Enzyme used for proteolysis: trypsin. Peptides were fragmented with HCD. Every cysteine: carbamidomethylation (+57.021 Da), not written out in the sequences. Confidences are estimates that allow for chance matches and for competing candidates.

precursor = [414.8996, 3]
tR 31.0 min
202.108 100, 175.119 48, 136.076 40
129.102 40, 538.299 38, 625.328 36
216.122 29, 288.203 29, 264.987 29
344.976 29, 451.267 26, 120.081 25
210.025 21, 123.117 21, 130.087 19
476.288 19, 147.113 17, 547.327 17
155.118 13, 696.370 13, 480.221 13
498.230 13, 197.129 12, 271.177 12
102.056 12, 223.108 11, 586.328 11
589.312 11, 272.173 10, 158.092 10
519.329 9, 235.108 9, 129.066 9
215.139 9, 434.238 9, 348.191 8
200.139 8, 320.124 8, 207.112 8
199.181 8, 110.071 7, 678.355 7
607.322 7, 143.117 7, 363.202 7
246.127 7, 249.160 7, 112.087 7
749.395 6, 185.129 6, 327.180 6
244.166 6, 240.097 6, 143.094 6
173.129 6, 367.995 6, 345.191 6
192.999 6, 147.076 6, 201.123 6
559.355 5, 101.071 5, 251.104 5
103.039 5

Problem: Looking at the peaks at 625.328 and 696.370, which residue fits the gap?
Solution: A residue mass of 71.037, that of alanine (A), matches the observed gap of 71.042.

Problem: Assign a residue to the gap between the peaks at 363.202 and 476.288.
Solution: Gap: 113.086 | Match: leucine or isoleucine (L/I) | Residue mass: 113.084

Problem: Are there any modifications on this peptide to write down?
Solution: No, none to report.

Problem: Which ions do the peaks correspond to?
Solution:
112.087	immonium R-NH3
120.081	immonium F
136.076	immonium Y
158.092	y1-NH3
175.119	y1
271.177	y2-NH3
288.203	y2
345.191	b3-H2O
348.191	internal SFL
363.202	b3
434.238	y3-NH3
451.267	y3
476.288	b4
519.329	a5
538.299	y4
547.327	b5
607.322	y5-H2O
625.328	y5
678.355	y6-H2O
696.370	y6
749.395	y7-H2O

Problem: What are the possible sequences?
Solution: KSFLAASSYIR
Chance of being right: 0.99
Alternative assignments: none

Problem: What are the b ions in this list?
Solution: b3, b4 and b5.